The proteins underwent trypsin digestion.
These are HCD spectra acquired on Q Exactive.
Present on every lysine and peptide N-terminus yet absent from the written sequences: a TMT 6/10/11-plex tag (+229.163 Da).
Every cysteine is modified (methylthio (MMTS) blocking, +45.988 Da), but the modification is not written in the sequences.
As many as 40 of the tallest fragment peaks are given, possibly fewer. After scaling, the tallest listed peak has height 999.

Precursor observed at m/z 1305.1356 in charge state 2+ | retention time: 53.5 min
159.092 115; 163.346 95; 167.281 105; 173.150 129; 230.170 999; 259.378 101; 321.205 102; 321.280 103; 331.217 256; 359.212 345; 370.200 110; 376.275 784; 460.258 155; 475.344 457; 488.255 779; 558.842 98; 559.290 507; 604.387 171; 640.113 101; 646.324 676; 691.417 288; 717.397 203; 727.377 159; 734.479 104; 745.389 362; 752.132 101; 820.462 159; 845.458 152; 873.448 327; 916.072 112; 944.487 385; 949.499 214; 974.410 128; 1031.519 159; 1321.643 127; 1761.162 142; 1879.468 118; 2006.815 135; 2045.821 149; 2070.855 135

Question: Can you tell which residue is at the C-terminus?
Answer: The residue is lysine (K).

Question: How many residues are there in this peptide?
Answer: It contains 20 residues.

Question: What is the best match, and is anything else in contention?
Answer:
1. EEASVQASAGEGEWEESEVK - 0.99

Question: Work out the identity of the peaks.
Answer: 230.170 intact tag; 376.275 y1; 488.255 b2; 646.324 b4; 559.290 b3; 475.344 y2; 944.487 b7; 745.389 b5; 359.212 b1; 873.448 b6; 691.417 y4; 331.217 a1; 949.499 y6; 717.397 a5; 604.387 y3; 820.462 y5; 1031.519 b8; 727.377 b5-H2O; 460.258 a2; 845.458 a6; 1321.643 y9; 159.092 imm(W)

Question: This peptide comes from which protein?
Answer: AHNAK nucleoprotein (A0A5F9CJ13), residues 935 to 954.